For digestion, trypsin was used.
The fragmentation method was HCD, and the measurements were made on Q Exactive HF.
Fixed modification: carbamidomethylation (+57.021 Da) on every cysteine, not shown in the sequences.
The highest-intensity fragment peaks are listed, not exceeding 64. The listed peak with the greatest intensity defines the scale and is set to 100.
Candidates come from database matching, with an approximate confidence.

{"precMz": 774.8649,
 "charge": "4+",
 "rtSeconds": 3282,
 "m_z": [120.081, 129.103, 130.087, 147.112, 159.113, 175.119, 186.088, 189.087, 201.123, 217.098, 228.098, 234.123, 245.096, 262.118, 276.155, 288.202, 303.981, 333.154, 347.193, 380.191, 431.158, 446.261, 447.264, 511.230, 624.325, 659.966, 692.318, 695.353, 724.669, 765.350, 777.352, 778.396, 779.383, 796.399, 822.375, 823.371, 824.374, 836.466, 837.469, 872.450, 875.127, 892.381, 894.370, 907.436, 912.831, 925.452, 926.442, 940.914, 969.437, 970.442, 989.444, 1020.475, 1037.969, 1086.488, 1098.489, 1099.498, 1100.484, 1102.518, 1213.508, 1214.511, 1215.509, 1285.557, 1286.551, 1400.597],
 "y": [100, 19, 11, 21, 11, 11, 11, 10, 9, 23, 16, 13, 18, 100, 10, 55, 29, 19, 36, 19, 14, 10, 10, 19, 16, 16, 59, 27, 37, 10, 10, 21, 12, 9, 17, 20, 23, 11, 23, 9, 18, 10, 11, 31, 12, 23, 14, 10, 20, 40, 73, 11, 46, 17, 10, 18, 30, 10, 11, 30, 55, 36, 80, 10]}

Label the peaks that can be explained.
989.444 → y16^2
692.318 → y17^3
288.202 → y2
1037.969 → y17^2
724.669 → y18^3
907.436 → b8-H2O
695.353 → b6
925.452 → b8
778.396 → b7-H2O
511.230 → b4
380.191 → b3
1086.488 → y18^2
624.325 → b5
659.966 → y16^3
175.119 → y1
1020.475 → y8
777.352 → y6
940.914 → y15^2
892.381 → y7
796.399 → b7

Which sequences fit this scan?
ELHMLATEPPPGITCWQDKDQMDDLR [near certain]

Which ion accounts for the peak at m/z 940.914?
The peak at m/z 940.914 is y15^2: the last 15 residues (GITCWQDKDQMDDLR), charge 2+.

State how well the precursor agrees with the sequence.
The computed m/z is 774.8610; the error is therefore +5.0 ppm.

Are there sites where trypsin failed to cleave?
1 missed, following K19.

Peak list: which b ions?
b3, b4, b5, b6, b7 and b8.